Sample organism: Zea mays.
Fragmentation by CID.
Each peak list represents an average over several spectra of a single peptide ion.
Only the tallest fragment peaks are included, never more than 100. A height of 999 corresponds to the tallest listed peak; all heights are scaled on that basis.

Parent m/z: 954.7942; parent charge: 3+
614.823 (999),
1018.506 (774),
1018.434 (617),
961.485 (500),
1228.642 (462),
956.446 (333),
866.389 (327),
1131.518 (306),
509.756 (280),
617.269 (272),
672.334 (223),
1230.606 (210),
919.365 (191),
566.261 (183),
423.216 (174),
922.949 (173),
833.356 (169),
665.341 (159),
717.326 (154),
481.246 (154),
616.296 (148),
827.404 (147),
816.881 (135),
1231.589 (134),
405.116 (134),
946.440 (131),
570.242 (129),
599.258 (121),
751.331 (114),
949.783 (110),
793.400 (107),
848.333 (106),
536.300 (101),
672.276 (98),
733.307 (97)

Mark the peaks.
y3 = 423.216, y4 = 536.300, y5 = 665.341, y6 = 793.400, y8 = 961.485, y8++ = 481.246, y9 = 1018.506, y9++ = 509.756, y11 = 1228.642, y11++ = 614.823, y12++ = 672.334, y15++ = 816.881, y17++ = 922.949, b6 = 570.242, b7 = 733.307, b8 = 848.333, b9 = 919.365, b10 = 1018.434, b11 = 1131.518, internal DSSD = 405.116

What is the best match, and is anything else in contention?
NAPEGTYDAVIVDSSDPIGPAQELFEK
How sure: 0.99
Runners-up: none close

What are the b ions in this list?
b6, b7, b8, b9, b10 and b11.

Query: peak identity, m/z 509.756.
The ion at m/z 509.756 is y9++, corresponding to the last 9 residues (GPAQELFEK), charge 2+.

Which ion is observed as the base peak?
mz=614.823; ion=y11++; description=the last 11 residues (PIGPAQELFEK), charge 2+